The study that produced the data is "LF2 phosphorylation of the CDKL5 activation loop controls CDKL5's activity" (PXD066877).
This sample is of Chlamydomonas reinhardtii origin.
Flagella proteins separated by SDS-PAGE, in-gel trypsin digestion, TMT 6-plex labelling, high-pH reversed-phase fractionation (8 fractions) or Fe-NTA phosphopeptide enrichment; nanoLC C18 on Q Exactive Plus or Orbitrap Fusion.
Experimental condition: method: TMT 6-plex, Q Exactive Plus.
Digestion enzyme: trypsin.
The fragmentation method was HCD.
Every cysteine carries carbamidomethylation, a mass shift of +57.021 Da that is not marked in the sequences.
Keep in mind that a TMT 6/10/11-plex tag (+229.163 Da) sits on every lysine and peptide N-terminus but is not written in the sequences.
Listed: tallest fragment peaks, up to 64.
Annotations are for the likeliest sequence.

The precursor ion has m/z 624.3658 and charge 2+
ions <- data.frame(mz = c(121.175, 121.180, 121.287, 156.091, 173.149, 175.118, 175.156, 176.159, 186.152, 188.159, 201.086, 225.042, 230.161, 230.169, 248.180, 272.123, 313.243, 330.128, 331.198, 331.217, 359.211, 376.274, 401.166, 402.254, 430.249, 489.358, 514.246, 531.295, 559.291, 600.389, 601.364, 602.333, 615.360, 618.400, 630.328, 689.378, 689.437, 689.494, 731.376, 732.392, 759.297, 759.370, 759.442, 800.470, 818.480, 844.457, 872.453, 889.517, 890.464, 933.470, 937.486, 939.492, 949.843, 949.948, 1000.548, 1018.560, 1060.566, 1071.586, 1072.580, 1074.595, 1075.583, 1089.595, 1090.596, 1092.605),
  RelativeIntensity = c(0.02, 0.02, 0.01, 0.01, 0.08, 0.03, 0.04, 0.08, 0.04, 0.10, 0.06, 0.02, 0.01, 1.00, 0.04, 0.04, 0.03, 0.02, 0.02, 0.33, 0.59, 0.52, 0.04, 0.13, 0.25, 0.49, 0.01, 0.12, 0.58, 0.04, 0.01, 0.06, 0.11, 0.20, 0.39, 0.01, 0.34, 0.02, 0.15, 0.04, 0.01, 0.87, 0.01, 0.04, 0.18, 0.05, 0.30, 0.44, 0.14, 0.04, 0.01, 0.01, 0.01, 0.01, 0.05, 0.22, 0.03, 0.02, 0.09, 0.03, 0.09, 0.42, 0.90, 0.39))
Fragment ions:
ion	m/z
y1	376.274
y2	489.358
y3	618.400
y4	689.437
y5	818.480
y6	889.517
b1	359.211
b2	430.249
b3	559.291
b4	630.328
b5	759.370
b6	872.453
y3-H2O	600.389
y5-H2O	800.470
a1	331.217
a2	402.254
a3	531.295
a4	602.333
a5	731.376
a6	844.457
prec-H2O++	615.360
internal AE	201.086
internal AEA	272.123
internal EAE	330.128
internal AEAE	401.166
cleaved tag	230.169
Match: EAEAELK
Probability: 0.99
Theoretical neutral mass: 1246.7175 Da; Precursor error: -0.3 ppm; Share of listed intensity explained: 70%; Cleavages seen: 6 of 6; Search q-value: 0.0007; Observed mass: 1246.717 Da; Residues the ladder does not order: none